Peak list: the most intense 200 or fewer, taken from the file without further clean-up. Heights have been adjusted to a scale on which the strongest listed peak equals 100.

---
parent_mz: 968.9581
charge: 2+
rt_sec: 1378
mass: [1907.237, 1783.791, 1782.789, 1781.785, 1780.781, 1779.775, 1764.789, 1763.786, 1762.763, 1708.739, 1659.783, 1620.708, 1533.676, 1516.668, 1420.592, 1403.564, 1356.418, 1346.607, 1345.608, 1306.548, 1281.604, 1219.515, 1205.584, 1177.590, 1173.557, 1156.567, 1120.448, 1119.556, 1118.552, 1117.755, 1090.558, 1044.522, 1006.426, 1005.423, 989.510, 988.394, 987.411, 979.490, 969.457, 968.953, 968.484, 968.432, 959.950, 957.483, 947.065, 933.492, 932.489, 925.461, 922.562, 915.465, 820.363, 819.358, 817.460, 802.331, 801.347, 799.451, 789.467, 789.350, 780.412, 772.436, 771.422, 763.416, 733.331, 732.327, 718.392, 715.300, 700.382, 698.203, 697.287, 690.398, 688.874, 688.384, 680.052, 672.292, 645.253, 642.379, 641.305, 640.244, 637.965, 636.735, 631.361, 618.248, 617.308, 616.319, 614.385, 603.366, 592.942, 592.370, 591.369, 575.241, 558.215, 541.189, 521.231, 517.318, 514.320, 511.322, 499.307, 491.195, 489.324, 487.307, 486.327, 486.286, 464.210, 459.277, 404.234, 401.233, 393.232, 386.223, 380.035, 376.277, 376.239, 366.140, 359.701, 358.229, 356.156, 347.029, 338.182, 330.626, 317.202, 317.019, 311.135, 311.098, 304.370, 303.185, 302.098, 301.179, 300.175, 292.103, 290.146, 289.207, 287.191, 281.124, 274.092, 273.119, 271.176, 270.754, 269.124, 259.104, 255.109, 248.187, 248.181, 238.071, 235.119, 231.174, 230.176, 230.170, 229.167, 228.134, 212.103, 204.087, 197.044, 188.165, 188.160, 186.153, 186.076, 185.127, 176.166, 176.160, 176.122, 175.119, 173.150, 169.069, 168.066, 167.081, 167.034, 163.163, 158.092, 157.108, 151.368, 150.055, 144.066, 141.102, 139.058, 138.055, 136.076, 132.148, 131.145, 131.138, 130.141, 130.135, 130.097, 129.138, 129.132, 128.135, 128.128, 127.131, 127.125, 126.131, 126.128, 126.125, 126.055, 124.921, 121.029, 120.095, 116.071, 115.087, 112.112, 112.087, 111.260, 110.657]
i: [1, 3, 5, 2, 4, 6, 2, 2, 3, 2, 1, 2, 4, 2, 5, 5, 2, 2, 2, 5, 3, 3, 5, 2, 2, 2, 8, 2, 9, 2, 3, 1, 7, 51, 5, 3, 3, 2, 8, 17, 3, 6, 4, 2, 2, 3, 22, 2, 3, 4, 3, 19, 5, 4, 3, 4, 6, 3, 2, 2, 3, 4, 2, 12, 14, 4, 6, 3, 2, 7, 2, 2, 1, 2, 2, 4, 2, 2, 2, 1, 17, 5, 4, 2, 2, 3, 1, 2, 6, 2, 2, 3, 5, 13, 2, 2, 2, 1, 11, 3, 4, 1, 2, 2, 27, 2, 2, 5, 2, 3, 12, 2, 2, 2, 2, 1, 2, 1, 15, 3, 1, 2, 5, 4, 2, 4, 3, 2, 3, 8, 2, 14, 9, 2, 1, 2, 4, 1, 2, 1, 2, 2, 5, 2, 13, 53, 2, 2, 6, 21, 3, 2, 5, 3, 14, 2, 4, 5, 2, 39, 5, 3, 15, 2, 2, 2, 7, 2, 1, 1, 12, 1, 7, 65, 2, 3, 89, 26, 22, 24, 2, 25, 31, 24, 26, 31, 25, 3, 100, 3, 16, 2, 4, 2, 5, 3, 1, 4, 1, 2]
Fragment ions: 126.128 -> reporter, 131.145 -> reporter, 230.170 -> whole tag, 1005.423 -> y10+, 175.119 -> y1+, 129.132 -> reporter, 127.131 -> reporter, 404.234 -> b2+, 131.138 -> reporter, 128.128 -> reporter, 127.125 -> reporter, 129.138 -> reporter, 130.135 -> reporter, 128.135 -> reporter, 130.141 -> reporter, 932.489 -> b7+, 819.358 -> y8+, 631.361 -> b4+, 968.953 -> precursor++, 317.202 -> b1+, 718.392 -> b5+, 517.318 -> b3+, 376.239 -> a2+, 732.327 -> y7+, 489.324 -> a3+, 1118.552 -> b9+, 289.207 -> a1+, 1120.448 -> y11+, 969.457 -> precursor++ 13C, 1006.426 -> y10+ 13C, 158.092 -> y1-NH3+, 690.398 -> a5+, 700.382 -> b5-H2O+, 789.467 -> a6+, 212.103 -> int PN, 521.231 -> y5+, 1306.548 -> y13+, 817.460 -> b6+, 1420.592 -> y14+, 1205.584 -> b10+, 618.248 -> y6-NH3+, 386.223 -> b2-H2O+, 989.510 -> b8+, 1403.564 -> y14-NH3+, 112.087 -> imm(R-NH3), 269.124 -> int PNG, 1533.676 -> y15+, 715.300 -> y7-NH3+, 915.465 -> b7-NH3+, 959.950 -> precursor-H2O++, 802.331 -> y8-NH3+, 799.451 -> b6-H2O+, 933.492 -> b7+ 13C, 290.146 -> y2+, 801.347 -> y8-H2O+, 988.394 -> y10-NH3+, 987.411 -> y10-H2O+, 820.363 -> y8+ 13C, 603.366 -> a4+, 126.125 -> reporter, 1219.515 -> y12+, 1090.558 -> a9+, 132.148 -> reporter 13C, 126.131 -> reporter, 1620.708 -> y16+, 356.156 -> int SPNG, 1119.556 -> b9+ 13C, 733.331 -> y7+ 13C, 273.119 -> y2-NH3+, 176.122 -> y1+ 13C, 464.210 -> y4+, 157.108 -> y1-H2O+, 228.134 -> int IN, 231.174 -> whole tag 13C, 499.307 -> b3-H2O+, 1177.590 -> a10+, 558.215 -> int PNGSSD, 302.098 -> int DGE, 259.104 -> int NGS
Top candidate: [TMT6plex]-SSINSVDGESPNGSSDR
Assignment confidence: near certain
Intensity explained: 68% | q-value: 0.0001 | Observed mass: 1935.902 Da | Residues whose order the peaks leave open: P11-N12

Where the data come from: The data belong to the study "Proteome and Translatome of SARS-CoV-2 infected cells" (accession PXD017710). Sample from Homo sapiens. Conditions of this sample: run type: fraction series; material: cells; fraction: 1. Protein digestion was performed with trypsin. Acquisition: HCD on Q Exactive HF.